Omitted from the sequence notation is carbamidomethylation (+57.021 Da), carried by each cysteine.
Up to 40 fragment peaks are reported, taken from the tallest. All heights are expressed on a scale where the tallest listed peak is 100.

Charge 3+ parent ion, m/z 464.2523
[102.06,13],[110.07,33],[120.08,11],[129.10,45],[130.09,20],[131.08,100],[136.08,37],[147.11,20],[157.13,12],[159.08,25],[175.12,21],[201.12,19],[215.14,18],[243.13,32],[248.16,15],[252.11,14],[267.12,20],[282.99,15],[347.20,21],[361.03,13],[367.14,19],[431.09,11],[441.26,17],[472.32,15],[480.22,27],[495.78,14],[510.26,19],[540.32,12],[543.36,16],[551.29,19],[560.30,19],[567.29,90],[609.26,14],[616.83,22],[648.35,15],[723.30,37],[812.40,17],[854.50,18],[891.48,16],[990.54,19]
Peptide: SAIEVDKESALTK (confidence 55%); else SALEVDKESALTK (confidence 40%)
Peak annotations (top candidate): 102.06 = immonium E, 129.10 = y1-H2O, 130.09 = y1-NH3, 131.08 = a2, 147.11 = y1, 159.08 = b2, 248.16 = y2, 495.78 = y9^2, 551.29 = y10-H2O^2, 560.30 = y10^2, 616.83 = y11^2, 648.35 = y6, 891.48 = y8, 990.54 = y9
Another precursor seems to contribute: HNDLENVGYTAR (3+, m/z 463.56): 175.12 = y1, 252.11 = b2, 347.20 = y3, 367.14 = b3, 480.22 = b4, 510.26 = y4, 567.29 = y5, 609.26 = b5, 723.30 = b6

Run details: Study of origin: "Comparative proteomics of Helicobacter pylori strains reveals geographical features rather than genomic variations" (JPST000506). Experimental condition: organism: Helicobacter pylori. The protease here was trypsin.